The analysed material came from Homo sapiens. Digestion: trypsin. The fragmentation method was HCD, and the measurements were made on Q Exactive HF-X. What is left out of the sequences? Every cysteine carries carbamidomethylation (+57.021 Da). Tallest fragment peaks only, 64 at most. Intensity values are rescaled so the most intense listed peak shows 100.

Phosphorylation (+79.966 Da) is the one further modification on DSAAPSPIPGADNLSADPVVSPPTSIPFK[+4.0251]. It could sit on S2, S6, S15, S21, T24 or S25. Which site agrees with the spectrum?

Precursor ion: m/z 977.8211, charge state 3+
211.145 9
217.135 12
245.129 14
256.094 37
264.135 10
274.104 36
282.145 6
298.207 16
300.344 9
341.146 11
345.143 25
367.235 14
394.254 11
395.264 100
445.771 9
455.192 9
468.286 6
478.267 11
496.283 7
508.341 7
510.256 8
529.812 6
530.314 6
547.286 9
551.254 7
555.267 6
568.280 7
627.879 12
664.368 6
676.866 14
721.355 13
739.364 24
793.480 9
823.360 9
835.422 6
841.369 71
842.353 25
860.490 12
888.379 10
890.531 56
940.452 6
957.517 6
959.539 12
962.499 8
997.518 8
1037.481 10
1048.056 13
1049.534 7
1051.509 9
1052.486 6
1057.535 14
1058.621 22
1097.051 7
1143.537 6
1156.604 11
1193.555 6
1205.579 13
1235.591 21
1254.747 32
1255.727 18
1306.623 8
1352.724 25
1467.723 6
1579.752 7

y8 2+ at 445.771, y7 at 793.480 and y8 at 890.531 can be explained by S21 but not by T24. With the modification on S21 there is a fit to y8 2+ at 445.771, y7 at 793.480 and y8 at 890.531; with it on S25 there is not. On the basis of y12 2+ at 676.866, y9 at 1057.535 and y12 at 1352.724, the site that fits is S21, not S15. Site assignment: S21 (DSAAPSPIPGADNLSADPVVS[+79.9663]PPTSIPFK[+4.0251]).

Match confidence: almost certain, 99%
Assignments:
211.145,int(PI)
217.135,int(PF-CO)
245.129,int(PF)
256.094,b3-H2O
264.135,int(PSP-H2O)
274.104,b3
282.145,int(PSP)
298.207,y2
341.146,int(PGAD)
345.143,b4
395.264,y3
445.771,y8 2+
455.192,int(PGADN)
496.283,int(PPTSI)
508.341,y4
529.812,y10-H3PO4 2+
530.314,y10-H3PO4 2+ isotope
568.280,int(PGADNL)
627.879,y12-H3PO4 2+
676.866,y12 2+
721.355,b8-H2O
739.364,b8
793.480,y7
890.531,y8
959.539,y9-H3PO4
1048.056,y21-H3PO4 2+
1057.535,y9
1058.621,y10-H3PO4
1097.051,y21 2+
1156.604,y10
1193.555,b13
1254.747,y12-H3PO4
1306.623,b14
1352.724,y12
1579.752,b17